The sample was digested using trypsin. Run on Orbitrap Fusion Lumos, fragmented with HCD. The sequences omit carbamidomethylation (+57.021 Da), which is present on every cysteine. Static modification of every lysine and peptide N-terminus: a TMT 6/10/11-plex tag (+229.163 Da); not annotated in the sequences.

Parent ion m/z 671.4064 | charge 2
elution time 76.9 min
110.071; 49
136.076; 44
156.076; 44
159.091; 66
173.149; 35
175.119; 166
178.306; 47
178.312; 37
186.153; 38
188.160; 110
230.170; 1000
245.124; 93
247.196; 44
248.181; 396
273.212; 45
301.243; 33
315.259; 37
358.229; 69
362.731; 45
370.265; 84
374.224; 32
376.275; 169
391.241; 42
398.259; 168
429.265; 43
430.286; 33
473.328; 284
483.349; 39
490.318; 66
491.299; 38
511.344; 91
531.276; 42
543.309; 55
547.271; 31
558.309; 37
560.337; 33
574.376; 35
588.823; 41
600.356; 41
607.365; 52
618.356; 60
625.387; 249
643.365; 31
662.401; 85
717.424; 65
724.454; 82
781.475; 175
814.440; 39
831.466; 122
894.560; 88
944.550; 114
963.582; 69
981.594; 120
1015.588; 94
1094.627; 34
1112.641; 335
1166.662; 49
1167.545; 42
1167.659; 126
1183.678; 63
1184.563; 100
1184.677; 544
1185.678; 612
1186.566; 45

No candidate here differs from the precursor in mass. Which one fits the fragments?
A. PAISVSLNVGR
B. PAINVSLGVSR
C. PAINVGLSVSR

PAINVGLSVSR (C).

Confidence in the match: confident
Ions assigned:
| m/z | ion |
|---|---|
| 175.119 | y1 |
| 618.356 | y6 |
| 717.424 | y7 |
| 831.466 | y8 |
| 944.550 | y9 |
| 1015.588 | y10 |
| 398.259 | b2 |
| 511.344 | b3 |
| 625.387 | b4 |
| 724.454 | b5 |
| 781.475 | b6 |
| 894.560 | b7 |
| 981.594 | b8 |
| 245.124 | y2-NH3 |
| 814.440 | y8-NH3 |
| 963.582 | b8-H2O |
| 370.265 | a2 |
| 483.349 | a3 |
| 662.401 | precursor-H2O^2 |
| 230.170 | intact tag |